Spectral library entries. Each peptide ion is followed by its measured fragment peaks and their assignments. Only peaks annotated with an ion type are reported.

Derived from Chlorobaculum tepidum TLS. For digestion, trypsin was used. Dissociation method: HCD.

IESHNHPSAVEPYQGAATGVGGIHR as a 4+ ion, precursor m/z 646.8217
<pre>
  186.087 [7] "int. QG"
  215.139 [17] "a2"
  233.128 [25] "int. PY-CO"
  243.134 [15] "b2"
  257.124 [6] "int. QGA"
  261.124 [13] "int. PY"
  295.152 [6] "y2-NH3"
  312.177 [8] "y2"
  355.197 [7] "int. PSAV"
  389.182 [22] "int. PYQ"
  398.726 [13] "y8 2+"
  433.544 [6] "b12 3+"
  446.204 [12] "int. PYQG"
  451.709 [8] "b8 2+"
  478.222 [10] "b9-H2O 2+"
  482.284 [10] "y4"
  484.241 [9] "int. PSAVE"
  487.227 [11] "b9 2+"
  536.763 [39] "b10 2+"
  539.305 [100] "y5"
  549.591 [17] "b15 3+"
  581.266 [7] "b5"
  592.277 [11] "b11-H2O 2+"
  601.283 [84] "b11 2+"
  638.373 [27] "y6"
  640.803 [7] "b12-H2O 2+"
  649.810 [84] "b12 2+"
  690.333 [13] "a6"
  692.360 [6] "y14 2+"
  692.864 [8] "y14 2+ iso1"
  695.395 [95] "y7"
  718.329 [39] "b6"
  722.339 [13] "b13-H2O 2+"
  731.341 [38] "b13 2+"
  795.374 [14] "b14 2+"
  796.443 [82] "y8"
  815.374 [9] "b7"
  823.882 [41] "b15 2+"
  849.467 [9] "y9-H2O"
  859.399 [14] "b16 2+"
  867.479 [60] "y9"
  938.514 [16] "y10"
  973.448 [9] "b9"
  977.525 [9] "y11-H2O"
  995.537 [64] "y11"
  1072.516 [19] "b10"
  1106.579 [7] "y12-NH3"
  1123.595 [13] "y12"
  1201.561 [51] "b11"
</pre>
Probability: 0.99

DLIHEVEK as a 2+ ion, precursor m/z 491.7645
<pre>
  199.180 [24] "int. LI-CO"
  201.123 [100] "a2"
  227.176 [9] "int. LI"
  229.118 [39] "b2"
  239.114 [4] "int. HE-CO"
  240.134 [10] "b4 2+"
  249.099 [7] "int. HE-H2O"
  251.150 [15] "int. IH"
  258.145 [20] "y2-H2O"
  267.109 [25] "int. HE"
  276.156 [11] "y2"
  321.167 [25] "y5 2+"
  348.167 [14] "int. HEV-H2O"
  366.178 [17] "int. HEV"
  375.225 [20] "y3"
  377.709 [16] "y6 2+"
  380.194 [15] "int. IHE"
  434.251 [5] "y7 2+"
  451.268 [5] "a4"
  479.263 [18] "b4"
  486.257 [9] "y4-H2O"
  495.221 [17] "int. HEVE"
  504.267 [23] "y4"
  580.312 [7] "a5"
  608.306 [33] "b5"
  623.314 [9] "y5-H2O"
  641.327 [62] "y5"
  707.372 [9] "b6"
  754.412 [35] "y6"
  836.416 [6] "b7"
</pre>
Probability: 0.99

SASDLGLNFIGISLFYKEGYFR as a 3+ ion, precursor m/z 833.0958
<pre>
  183.113 [6] "int. IS-H2O"
  201.123 [11] "int. IS"
  203.066 [8] "int. SD"
  228.097 [7] "b3-H2O"
  228.134 [10] "int. LN"
  229.118 [8] "int. DL"
  233.164 [9] "int. FI-CO"
  234.123 [20] "int. NF-CO"
  240.134 [8] "int. KE-H2O"
  246.108 [10] "b3"
  256.093 [6] "int. ASD-H2O"
  258.144 [9] "int. KE"
  261.158 [7] "int. FI"
  262.119 [14] "int. NF"
  274.103 [5] "int. ASD"
  285.155 [31] "int. GLN"
  286.139 [7] "int. DLG"
  316.151 [6] "int. SDL"
  318.181 [5] "int. FIG"
  343.124 [15] "b4-H2O"
  361.135 [23] "b4"
  373.172 [7] "int. SDLG"
  375.202 [14] "int. LNF"
  432.224 [17] "int. GLNF"
  513.230 [6] "b6-H2O"
  542.272 [34] "y4"
  555.274 [8] "y8 2+"
  655.334 [5] "y10 2+"
  655.834 [8] "y10 2+ iso1"
  671.315 [24] "y5"
  740.387 [13] "y12 2+"
  796.926 [13] "y13 2+"
  799.409 [22] "y6"
  870.456 [6] "y14 2+"
  962.472 [38] "y7"
  1109.541 [44] "y8"
  1222.627 [22] "y9"
  1309.656 [71] "y10"
  1422.740 [18] "y11"
  1462.730 [8] "y12-NH3"
  1479.762 [100] "y12"
  1592.846 [26] "y13"
  1739.916 [7] "y14"
</pre>
Probability: 0.99

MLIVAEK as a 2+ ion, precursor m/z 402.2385
<pre>
  185.165 [15] "int. IV-CO"
  199.180 [13] "int. LI-CO"
  201.087 [6] "int. AE"
  213.160 [17] "int. IV"
  217.137 [100] "a2"
  227.175 [13] "int. LI"
  245.132 [19] "b2"
  258.145 [24] "y2-H2O"
  276.155 [22] "y2"
  284.197 [12] "int. IVA"
  300.156 [5] "int. VAE"
  326.244 [6] "int. LIV"
  329.183 [2] "y3-H2O"
  347.192 [52] "y3"
  358.213 [2] "b3"
  397.281 [4] "int. LIVA"
  413.240 [5] "int. IVAE"
  446.261 [33] "y4"
  559.345 [33] "y5"
  672.429 [15] "y6"
</pre>
Probability: 0.98